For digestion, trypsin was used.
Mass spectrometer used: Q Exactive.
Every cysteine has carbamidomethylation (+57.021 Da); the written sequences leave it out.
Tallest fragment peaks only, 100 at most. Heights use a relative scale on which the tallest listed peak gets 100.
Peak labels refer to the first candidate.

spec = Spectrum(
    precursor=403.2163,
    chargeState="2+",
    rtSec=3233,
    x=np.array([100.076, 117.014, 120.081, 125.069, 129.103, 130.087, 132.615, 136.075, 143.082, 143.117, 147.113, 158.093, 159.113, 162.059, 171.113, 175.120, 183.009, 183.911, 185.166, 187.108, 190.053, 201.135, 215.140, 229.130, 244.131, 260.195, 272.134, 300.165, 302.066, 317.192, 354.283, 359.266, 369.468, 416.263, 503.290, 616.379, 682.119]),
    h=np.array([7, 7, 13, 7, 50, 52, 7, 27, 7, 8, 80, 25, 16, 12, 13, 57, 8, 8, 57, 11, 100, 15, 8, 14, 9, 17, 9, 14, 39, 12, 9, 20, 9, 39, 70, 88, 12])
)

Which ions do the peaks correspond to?
175.120 is y1, 317.192 is y3, 416.263 is y4, 503.290 is y5, 616.379 is y6, 190.053 is b1, 158.093 is y1-NH3, 229.130 is y2-NH3, 300.165 is y3-NH3, 162.059 is a1, 143.082 is int. AA, 143.117 is int. VA-CO, 159.113 is int. SV-CO, 171.113 is int. VA, 187.108 is int. SV

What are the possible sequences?
[Acetyl]-M[Oxidation]LSVAAR
Confidence in the match: firm

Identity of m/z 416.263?
What appears at m/z 416.263 is y4, namely the last 4 residues (VAAR), charge 1+.

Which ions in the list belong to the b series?
b1.

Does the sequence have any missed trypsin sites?
The peptide contains none.

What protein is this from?
Cytochrome b-c1 complex subunit Rieske, mitochondrial (Uqcrfs1, Q9CR68), residues 1 to 7.